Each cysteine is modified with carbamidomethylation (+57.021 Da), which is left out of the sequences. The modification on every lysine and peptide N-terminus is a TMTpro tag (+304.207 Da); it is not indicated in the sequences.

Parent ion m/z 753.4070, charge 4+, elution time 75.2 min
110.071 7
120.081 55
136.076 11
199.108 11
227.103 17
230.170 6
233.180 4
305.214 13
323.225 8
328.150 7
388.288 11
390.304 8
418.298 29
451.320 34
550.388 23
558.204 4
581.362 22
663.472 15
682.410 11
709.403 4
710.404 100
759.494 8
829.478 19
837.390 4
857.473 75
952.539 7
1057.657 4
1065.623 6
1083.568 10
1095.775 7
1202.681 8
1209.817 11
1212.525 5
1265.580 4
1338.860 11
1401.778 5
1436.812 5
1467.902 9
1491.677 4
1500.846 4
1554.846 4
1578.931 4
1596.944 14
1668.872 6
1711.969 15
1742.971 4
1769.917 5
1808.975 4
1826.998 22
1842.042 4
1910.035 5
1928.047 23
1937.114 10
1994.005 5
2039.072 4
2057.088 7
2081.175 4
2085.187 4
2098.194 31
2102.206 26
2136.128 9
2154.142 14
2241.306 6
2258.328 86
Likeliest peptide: IYEFPETDDEEENKLVK (high)
Theoretical neutral mass: 3009.6004 Da
Mass error: -0.5 ppm
Bonds covered: 16 of 16
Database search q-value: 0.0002
Residues the ladder does not order: none
Marked peaks:
ion	m/z
F immonium	120.081
Y immonium	136.076
int. PE-CO	199.108
int. PE	227.103
tag ion	305.214
int. PET	328.150
a1	390.304
b1	418.298
y1	451.320
y2	550.388
int. PETDD	558.204
b2	581.362
y3	663.472
a3	682.410
b3	710.404
a4	829.478
b4	857.473
b6	1083.568
y4	1095.775
y5	1209.817
y6	1338.860
y7	1467.902
y8-H2O	1578.931
y8	1596.944
y9	1711.969
y10-H2O	1808.975
y10	1826.998
y11-H2O	1910.035
y11	1928.047
y12-H2O	2039.072
y12	2057.088
y13-H2O	2136.128
y13	2154.142

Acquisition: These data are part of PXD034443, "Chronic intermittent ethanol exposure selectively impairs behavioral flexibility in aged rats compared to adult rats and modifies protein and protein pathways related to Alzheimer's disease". Source species: Rattus norvegicus. The sample: material: hippocampus; time: aged (70 weeks old at start); tmt mix: ethanol gavage and water gavage rats; fraction: 21. The peptides come from proteins digested with trypsin. MS/MS acquired on Q Exactive HF.